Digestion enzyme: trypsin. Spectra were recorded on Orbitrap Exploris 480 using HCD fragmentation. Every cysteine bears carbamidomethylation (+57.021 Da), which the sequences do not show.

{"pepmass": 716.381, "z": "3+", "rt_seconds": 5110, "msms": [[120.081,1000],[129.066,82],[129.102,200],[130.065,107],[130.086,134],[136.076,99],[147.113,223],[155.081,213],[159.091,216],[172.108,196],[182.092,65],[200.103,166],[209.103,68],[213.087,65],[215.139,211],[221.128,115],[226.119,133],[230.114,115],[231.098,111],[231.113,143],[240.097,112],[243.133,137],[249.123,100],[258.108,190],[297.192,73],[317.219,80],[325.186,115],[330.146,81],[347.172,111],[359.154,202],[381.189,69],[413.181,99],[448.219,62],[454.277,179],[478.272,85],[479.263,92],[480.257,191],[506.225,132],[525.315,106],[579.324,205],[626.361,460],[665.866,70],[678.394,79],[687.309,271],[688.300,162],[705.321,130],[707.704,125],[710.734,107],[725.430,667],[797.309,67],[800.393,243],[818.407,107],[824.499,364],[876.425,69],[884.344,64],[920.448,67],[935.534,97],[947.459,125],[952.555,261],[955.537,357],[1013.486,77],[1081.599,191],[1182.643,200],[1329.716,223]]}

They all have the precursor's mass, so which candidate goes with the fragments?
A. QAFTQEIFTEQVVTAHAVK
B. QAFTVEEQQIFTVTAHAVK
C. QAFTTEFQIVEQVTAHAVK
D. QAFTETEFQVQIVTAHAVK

A
The matched b and y ions number 16 for A, 9 for B, 10 for C and 9 for D.

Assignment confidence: 90%
Peaks accounted for: immonium F = 120.08, y1-H2O = 129.10, y1-NH3 = 130.09, y1 = 147.11, a2 = 172.11, b2-H2O = 182.09, b2 = 200.10, int(AH) = 209.10, int(TE-H2O) = 213.09, int(EI-CO) = 215.14, int(FT-CO) = 221.13, int(TQ) = 230.11, int(TE) = 231.10, int(FT-H2O) = 231.11, int(QE-H2O) = 240.10, int(EI) = 243.13, int(FT) = 249.12, int(QE) = 258.11, y3 = 317.22, b3-NH3 = 330.15, b3 = 347.17, int(TQE) = 359.15, int(TAHA) = 381.19, b4 = 448.22, y4 = 454.28, int(FTQE) = 506.23, y5 = 525.32, y6 = 626.36, b6-H2O = 687.31, b6-NH3 = 688.30, b6 = 705.32, y7 = 725.43, b7-H2O = 800.39, b7 = 818.41, y8 = 824.50, y9-NH3 = 935.53, b8-H2O = 947.46, y9 = 952.56, y10 = 1081.60, y11 = 1182.64, y12 = 1329.72